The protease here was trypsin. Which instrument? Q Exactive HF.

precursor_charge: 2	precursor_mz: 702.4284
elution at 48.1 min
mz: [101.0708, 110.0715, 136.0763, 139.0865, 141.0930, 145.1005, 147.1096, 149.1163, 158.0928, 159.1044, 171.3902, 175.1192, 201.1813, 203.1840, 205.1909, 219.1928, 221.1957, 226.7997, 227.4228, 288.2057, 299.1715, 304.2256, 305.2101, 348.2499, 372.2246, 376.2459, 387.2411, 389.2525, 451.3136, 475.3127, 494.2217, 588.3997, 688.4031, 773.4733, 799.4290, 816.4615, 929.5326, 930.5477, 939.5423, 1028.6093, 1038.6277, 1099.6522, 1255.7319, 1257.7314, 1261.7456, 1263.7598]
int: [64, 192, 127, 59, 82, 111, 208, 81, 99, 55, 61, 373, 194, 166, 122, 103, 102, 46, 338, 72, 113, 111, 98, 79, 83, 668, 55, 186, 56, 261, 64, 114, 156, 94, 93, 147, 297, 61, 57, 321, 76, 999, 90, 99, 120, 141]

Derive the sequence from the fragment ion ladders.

Precursor neutral mass is 1402.842 Da (m/z 702.4284, charge state 2+).

For the y series, read from the C-terminus and start from water plus a proton (19.018):
y1 175.1192: +156.1014 = R
y2 288.2057: +113.0865 = L/I
y3 389.2525: +101.0468 = T
y(n) 688.4031: +299.1506 = tentatively L/I + W, order unknown
y(n) 816.4615: +128.0584 = Q
y(n) 929.5326: +113.0711 = L/I
y(n) 1028.6093: +99.0767 = V
Difference between MH+ and the last y ion: 375.24 = A with the terminal +304.21

The b-ion series, read from the N-terminus, with a start of 1.007 (one proton):
b1 376.2459: +375.2386 = A with the terminal +304.21
b2 475.3127: +99.0668 = V
b3 588.3997: +113.0870 = L/I
b5 773.4733: +185.0736 = tentatively A + N, or G + Q, order unknown

Given the precursor mass, the b ion at 773.4733 and the y ion at 688.4031 break bonds that are 57.02 apart: G
Given the precursor mass, the b ion at 773.4733 and the y ion at 389.2525 break bonds that are 242.13 apart: tentatively E + L/I, order unknown

These steps get as far as (itraq8)-AVLQG{242.13}TLR, leaving the gaps open. Read L as L or I.

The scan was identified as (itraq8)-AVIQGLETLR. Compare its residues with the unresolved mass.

LE accounts for the 242.13 gap (calc. 242.127).
Peptide mass: 1402.845 Da (calculated).

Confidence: 99%
Interpreted peaks: 175.1192 y1, 288.2057 y2, 389.2525 y3, 688.4031 y6, 816.4615 y7, 929.5326 y8, 1028.6093 y9, 376.2459 b1, 475.3127 b2, 588.3997 b3, 773.4733 b5, 158.0928 y1-17, 372.2246 y3-17, 799.4290 y7-17, 348.2499 a1, 299.1715 int(IQG), 101.0708 imm(Q), 305.2101 tag ion